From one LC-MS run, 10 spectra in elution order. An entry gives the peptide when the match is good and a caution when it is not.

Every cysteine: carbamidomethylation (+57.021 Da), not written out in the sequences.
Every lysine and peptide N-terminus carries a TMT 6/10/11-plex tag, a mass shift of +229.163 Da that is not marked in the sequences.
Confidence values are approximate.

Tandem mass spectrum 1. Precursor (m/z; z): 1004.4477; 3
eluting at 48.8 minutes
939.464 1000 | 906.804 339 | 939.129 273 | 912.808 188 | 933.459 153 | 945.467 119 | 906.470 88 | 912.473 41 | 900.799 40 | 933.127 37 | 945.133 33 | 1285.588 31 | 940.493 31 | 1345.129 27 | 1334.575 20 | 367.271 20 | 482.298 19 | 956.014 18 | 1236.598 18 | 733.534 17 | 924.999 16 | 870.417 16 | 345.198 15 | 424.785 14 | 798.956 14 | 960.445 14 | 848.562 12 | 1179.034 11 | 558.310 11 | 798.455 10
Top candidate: DNVS(ph)NES(ph)NS(ph)KCDDDKK
Assignment confidence: 85%
Modifications: phosphorylation on S4, phosphorylation on S7 and phosphorylation on S9
Calculated monoisotopic mass: 3010.3205 Da
Precursor mass error: +0.3 ppm
Order taken from the database: N2-V3, S4-S9, K10-D12
Explained peaks: y2^2+ = 367.271; y4^2+ = 482.298; y2 = 733.534; b6-98 = 870.417; b1 = 345.198; y3^2+ = 424.785; y7^2+ 13C = 798.956; y3 = 848.562; b3 = 558.310; y7^2+ = 798.455

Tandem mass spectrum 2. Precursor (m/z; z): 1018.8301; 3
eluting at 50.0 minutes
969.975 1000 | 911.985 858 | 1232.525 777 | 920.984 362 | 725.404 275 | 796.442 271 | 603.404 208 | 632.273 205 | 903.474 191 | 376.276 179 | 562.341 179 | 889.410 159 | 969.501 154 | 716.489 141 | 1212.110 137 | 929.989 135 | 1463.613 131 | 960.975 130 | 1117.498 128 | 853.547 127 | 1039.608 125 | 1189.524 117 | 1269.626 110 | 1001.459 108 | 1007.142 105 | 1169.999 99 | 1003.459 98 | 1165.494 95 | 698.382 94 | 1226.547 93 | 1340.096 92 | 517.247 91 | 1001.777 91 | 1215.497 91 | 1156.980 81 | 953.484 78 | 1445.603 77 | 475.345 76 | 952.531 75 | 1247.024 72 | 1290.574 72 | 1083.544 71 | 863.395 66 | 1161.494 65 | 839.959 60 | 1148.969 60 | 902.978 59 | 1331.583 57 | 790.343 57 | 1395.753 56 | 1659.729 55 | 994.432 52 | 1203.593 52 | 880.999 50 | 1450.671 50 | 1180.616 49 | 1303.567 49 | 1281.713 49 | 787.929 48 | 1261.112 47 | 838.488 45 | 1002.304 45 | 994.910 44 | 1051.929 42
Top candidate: GDDDSAVNNN(deam)GSSPVNNQGEHIQVK
Assignment confidence: 99%
Modifications: deamidation on N10
Calculated monoisotopic mass: 3053.4692 Da
Precursor mass error: -0.2 ppm
Order taken from the database: G1-D3, S5-A6, G11-S12, P14-V15, N17-Q18, G19-E20
Explained peaks: y15^2+ = 911.985; b10 = 1232.525; y12^2+ = 796.442; y3 = 603.404; b4 = 632.273; y15-17^2+ = 903.474; y1 = 376.276; b7 = 889.410; y16^2+ = 969.501; y4 = 716.489; y21^2+ = 1212.110; b13 = 1463.613; b9 = 1117.498; y5 = 853.547; y7 = 1039.608; y22^2+ = 1269.626; b21^2+ = 1169.999; b8 = 1003.459; y10^2+ = 698.382; b22^2+ = 1226.547; b3 = 517.247; b10-17 = 1215.497; b13-18 = 1445.603; y2 = 475.345; b23^2+ = 1290.574; y18^2+ = 1083.544; b21-17^2+ = 1161.494; y13^2+ = 839.959; y15-18^2+ = 902.978; b6 = 790.343; y10 = 1395.753; b15 = 1659.729; y21-17^2+ = 1203.593; y9 = 1281.713; y12-17^2+ = 787.929; y22-17^2+ = 1261.112

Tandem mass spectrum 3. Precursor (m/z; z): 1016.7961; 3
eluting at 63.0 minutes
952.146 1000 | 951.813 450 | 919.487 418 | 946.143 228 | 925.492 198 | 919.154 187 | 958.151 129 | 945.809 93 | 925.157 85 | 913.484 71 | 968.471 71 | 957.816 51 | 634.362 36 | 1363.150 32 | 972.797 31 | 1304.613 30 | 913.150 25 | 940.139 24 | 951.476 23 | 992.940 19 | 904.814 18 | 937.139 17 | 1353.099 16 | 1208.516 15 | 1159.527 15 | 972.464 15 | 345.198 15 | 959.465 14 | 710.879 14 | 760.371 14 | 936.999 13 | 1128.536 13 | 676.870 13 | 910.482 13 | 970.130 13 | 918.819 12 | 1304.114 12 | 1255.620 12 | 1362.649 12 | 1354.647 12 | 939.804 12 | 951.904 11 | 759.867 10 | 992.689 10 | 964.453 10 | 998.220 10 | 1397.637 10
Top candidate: DTS(ph)YS(ph)KETS(ph)KNMDEEK
Assignment confidence: 10%
Alternative assignments: DT(ph)SYS(ph)KETS(ph)KNMDEEK (10%); DT(ph)S(ph)YSKETS(ph)KNMDEEK (10%); DTS(ph)YSKET(ph)S(ph)KNMDEEK (5%)
Explained peaks under the best match: y3 = 634.362; b1 = 345.198; y8-98^2+ = 710.879; y8^2+ 13C = 760.371; y12-17^2+ = 1128.536; y8^2+ = 759.867

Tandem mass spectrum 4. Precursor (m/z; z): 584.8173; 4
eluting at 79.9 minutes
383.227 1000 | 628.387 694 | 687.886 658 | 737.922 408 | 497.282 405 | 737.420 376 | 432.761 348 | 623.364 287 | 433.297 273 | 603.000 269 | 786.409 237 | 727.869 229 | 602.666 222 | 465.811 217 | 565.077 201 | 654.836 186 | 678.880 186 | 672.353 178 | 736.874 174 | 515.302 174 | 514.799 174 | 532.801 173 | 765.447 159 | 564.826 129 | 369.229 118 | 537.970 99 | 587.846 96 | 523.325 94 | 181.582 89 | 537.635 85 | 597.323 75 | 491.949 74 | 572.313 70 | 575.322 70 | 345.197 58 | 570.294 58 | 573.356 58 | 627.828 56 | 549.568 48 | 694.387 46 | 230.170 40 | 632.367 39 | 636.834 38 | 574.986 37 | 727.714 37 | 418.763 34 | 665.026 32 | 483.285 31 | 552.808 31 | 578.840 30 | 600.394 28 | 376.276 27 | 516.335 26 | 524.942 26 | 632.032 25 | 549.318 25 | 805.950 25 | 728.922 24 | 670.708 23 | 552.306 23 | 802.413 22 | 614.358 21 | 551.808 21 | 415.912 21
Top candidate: N(deam)GILHVEAEDKGT(ph)GK
Assignment confidence: 90%
Modifications: deamidation on N1 and phosphorylation on T13
Calculated monoisotopic mass: 2335.2393 Da
Precursor mass error: +0.3 ppm
Order taken from the database: G2-I3, K11-G12
Explained peaks: b5^2+ = 383.227; b4 = 628.387; y9-98^2+ = 687.886; y10-98^2+ 13C = 737.922; b7^2+ = 497.282; y10-98^2+ = 737.420; b6^2+ = 432.761; y8-98^2+ = 623.364; y2 = 433.297; y10^2+ = 786.409; y9-18^2+ = 727.869; y5-98^2+ = 465.811; b10^2+ = 654.836; y8^2+ = 672.353; y9^2+ = 736.874; b3 = 515.302; y5^2+ = 514.799; b8^2+ = 532.801; b5 = 765.447; y7-98^2+ = 587.846; y6-98^2+ = 523.325; b9^2+ = 597.323; y6^2+ = 572.313; b12^3+ 13C = 575.322; b1 = 345.197; y11^3+ = 570.294; y4-98 = 573.356; y7-18^2+ = 627.828; cleaved tag = 230.170; y7^2+ = 636.834; b12^3+ = 574.986; a4 = 600.394; y1 = 376.276; y3-98 = 516.335; y11-98^2+ = 805.950

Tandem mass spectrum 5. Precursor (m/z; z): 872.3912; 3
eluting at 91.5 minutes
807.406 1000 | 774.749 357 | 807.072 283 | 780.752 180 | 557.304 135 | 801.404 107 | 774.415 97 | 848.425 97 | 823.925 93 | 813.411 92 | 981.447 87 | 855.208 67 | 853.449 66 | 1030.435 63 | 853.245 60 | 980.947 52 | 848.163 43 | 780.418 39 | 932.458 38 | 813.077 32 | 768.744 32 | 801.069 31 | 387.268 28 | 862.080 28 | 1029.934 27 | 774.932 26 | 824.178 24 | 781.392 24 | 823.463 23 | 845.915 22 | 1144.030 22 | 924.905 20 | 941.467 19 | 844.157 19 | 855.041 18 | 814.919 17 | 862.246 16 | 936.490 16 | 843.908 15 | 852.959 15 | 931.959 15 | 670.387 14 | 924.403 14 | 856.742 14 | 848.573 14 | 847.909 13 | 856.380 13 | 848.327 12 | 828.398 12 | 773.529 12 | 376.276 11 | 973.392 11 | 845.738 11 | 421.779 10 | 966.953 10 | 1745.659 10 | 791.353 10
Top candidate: KSVS(ph)FS(ph)S(ph)EEEHIPVEGR
Assignment confidence: 85%
Modifications: phosphorylation on S4, phosphorylation on S6 and phosphorylation on S7
Calculated monoisotopic mass: 2614.1524 Da
Precursor mass error: -0.3 ppm
Order taken from the database: K1-V3, S4-E9, E10-H11, P13-R17
Explained peaks: y5 = 557.304; b12-98^2+ 13C = 981.447; b12^2+ 13C = 1030.435; b12-98^2+ = 980.947; b3^2+ = 387.268; b12^2+ = 1029.934; b11-98^2+ 13C = 924.905; y8 = 936.490; y6 = 670.387; b11-98^2+ = 924.403; b3 = 773.529; b11^2+ = 973.392; b4-98^2+ = 421.779; b9-98^2+ = 791.353

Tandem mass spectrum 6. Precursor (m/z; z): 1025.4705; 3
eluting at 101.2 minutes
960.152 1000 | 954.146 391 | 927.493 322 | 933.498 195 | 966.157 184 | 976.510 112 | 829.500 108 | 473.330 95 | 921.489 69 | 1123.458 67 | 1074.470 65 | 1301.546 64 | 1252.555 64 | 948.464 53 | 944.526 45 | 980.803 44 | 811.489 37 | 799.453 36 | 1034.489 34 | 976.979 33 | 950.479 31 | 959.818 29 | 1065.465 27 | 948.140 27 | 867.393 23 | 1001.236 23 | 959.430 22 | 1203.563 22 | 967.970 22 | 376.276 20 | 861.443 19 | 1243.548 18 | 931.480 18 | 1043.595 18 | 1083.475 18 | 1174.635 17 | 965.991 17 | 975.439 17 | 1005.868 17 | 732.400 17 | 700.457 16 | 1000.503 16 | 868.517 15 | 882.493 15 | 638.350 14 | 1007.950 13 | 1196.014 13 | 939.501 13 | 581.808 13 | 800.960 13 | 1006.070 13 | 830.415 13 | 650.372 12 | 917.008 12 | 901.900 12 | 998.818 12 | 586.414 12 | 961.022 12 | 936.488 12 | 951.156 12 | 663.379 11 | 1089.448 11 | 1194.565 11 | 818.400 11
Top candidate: YRNS(ph)ESS(ph)YKS(ph)MVDENIPK
Assignment confidence: 70%
Alternative assignments: YRNSES(ph)S(ph)YKS(ph)MVDENIPK (25%)
Explained peaks under the best match: y6-17 = 927.493; y5 = 829.500; y2 = 473.330; b13^2+ = 1123.458; b13-98^2+ = 1074.470; b16^2+ = 1301.546; b16-98^2+ = 1252.555; y6 = 944.526; y5-18 = 811.489; b9^2+ = 867.393; y1 = 376.276; b5-98 = 861.443; y11^2+ = 931.480; y7 = 1043.595; y8 = 1174.635; y12-98^2+ = 965.991; b4-98 = 732.400; y4 = 700.457; y11-98^2+ = 882.493; b15-98^2+ = 1196.014; y10-98^2+ = 800.960; b10-98^2+ = 901.900; y3 = 586.414; b3 = 663.379; b9-98^2+ = 818.400

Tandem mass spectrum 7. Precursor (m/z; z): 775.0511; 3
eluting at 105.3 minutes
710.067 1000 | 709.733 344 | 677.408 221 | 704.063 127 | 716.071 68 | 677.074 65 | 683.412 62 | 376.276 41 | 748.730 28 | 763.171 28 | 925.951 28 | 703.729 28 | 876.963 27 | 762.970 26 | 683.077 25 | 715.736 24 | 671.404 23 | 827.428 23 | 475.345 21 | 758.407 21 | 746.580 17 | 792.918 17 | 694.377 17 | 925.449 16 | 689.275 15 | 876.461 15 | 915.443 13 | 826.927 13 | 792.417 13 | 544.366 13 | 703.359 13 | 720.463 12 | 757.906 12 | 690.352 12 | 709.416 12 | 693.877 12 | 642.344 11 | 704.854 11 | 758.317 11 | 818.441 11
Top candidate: SY(ph)ELLNKQS(ph)S(ph)VK
Assignment confidence: 65%
Alternative assignments: S(ph)YELLNKQS(ph)S(ph)VK (20%)
Explained peaks under the best match: y1 = 376.276; b11-98^2+ 13C = 925.951; y2 = 475.345; b8^2+ 13C = 758.407; b9-98^2+ 13C = 792.918; b7^2+ 13C = 694.377; b11-98^2+ = 925.449; b3 = 689.275; b5 = 915.443; b9-98^2+ = 792.417; y3-98 = 544.366; b8^2+ = 757.906; b7^2+ = 693.877; y3 = 642.344; y7^2+ = 704.854

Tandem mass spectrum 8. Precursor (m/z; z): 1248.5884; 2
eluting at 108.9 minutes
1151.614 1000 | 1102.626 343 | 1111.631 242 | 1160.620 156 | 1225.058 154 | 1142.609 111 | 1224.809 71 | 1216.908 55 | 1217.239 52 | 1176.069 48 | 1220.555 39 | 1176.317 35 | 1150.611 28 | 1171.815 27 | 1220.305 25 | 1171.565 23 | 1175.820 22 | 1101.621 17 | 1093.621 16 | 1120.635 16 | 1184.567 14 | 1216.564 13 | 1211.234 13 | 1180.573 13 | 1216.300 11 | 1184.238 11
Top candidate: S(ph)AEILSES(ph)KS(ph)FENK
Assignment confidence: 15%
Alternative assignments: S(ph)AEILS(ph)ESKS(ph)FENK (15%); S(ph)AEILS(ph)ES(ph)KSFENK (15%); SAEILS(ph)ES(ph)KS(ph)FENK (10%)
Explained peaks under the best match: no ion series assigned

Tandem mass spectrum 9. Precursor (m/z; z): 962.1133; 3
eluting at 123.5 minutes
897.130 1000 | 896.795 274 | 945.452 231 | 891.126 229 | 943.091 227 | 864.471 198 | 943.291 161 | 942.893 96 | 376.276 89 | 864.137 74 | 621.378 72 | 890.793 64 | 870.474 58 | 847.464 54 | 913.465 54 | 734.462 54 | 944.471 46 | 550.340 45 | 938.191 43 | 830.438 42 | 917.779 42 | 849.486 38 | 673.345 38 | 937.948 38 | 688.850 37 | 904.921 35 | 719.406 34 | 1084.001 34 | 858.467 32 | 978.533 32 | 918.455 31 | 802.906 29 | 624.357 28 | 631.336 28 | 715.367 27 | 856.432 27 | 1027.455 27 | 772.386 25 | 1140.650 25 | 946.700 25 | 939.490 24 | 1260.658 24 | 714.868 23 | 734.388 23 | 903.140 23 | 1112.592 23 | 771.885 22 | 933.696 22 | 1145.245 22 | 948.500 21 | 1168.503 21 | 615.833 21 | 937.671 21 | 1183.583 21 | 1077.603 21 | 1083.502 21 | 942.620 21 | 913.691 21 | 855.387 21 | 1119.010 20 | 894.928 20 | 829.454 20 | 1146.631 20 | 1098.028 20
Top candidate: DTFS(ph)LKDT(ph)NS(ph)VEDIASSK
Assignment confidence: 55%
Alternative assignments: DT(ph)FSLKDT(ph)NS(ph)VEDIASSK (25%)
Explained peaks under the best match: y1 = 376.276; y4 = 621.378; y5 = 734.462; y3 = 550.340; y6 = 849.486; b7^2+ = 673.345; b11-98^2+ = 904.921; b14-98^2+ 13C = 1084.001; y7 = 978.533; b7-98^2+ = 624.357; b8-98^2+ 13C = 715.367; b9-98^2+ 13C = 772.386; y10-98 = 1260.658; b8-98^2+ = 714.868; b9-98^2+ = 771.885; b6^2+ = 615.833; y8 = 1077.603; b14-98^2+ = 1083.502; b5-18 = 855.387; b15-98^2+ = 1119.010; y9-98 = 1146.631

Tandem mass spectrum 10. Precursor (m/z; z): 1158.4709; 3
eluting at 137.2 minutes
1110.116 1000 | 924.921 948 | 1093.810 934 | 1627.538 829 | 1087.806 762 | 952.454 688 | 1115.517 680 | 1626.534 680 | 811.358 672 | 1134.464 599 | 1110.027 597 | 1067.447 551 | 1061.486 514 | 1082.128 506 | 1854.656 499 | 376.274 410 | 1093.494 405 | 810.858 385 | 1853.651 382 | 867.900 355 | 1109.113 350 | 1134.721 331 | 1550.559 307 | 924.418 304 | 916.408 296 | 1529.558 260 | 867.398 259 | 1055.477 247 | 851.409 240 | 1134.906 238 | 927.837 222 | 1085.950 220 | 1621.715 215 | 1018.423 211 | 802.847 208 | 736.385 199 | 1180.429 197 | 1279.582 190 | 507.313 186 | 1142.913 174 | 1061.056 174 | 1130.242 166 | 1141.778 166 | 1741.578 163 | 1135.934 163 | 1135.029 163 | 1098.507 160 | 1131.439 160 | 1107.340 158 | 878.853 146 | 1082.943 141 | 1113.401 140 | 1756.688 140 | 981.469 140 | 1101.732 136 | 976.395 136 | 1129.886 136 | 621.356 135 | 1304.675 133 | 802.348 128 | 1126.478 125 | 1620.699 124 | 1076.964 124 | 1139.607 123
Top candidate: Y(ph)NYS(ph)NNS(ph)SNININNNYYTDDNMK
Assignment confidence: 25%
Alternative assignments: Y(ph)NYS(ph)NNSS(ph)NININNNYYTDDNMK (25%); YNYS(ph)NNS(ph)S(ph)NININNNYYTDDNMK (10%); Y(ph)NYSNNS(ph)S(ph)NININNNYYTDDNMK (5%)
Explained peaks under the best match: b10 13C = 1627.538; y6 = 952.454; y7 = 1115.517; b10 = 1626.534; y11^2+ 13C = 811.358; b12 13C = 1854.656; y1 = 376.274; y11^2+ = 810.858; b12 = 1853.651; y12^2+ 13C = 867.900; y13^2+ = 924.418; y12^2+ = 867.398; y5 = 851.409; y11 13C = 1621.715; y11-17^2+ 13C = 802.847; y4 = 736.385; y2 = 507.313; y3 = 621.356; y11-17^2+ = 802.348; y11 = 1620.699

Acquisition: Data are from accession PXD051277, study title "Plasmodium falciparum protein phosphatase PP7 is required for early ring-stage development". The sample was prepared from Plasmodium falciparum 3D7. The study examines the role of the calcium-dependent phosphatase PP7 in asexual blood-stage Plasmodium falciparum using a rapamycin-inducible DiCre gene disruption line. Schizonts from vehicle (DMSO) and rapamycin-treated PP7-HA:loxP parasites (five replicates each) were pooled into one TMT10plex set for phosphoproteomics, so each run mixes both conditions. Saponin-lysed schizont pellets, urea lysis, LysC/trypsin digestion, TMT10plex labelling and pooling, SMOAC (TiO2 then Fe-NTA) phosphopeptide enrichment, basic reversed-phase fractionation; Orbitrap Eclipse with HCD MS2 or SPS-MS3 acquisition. The digesting enzyme was trypsin. Measured on Orbitrap Eclipse (CID).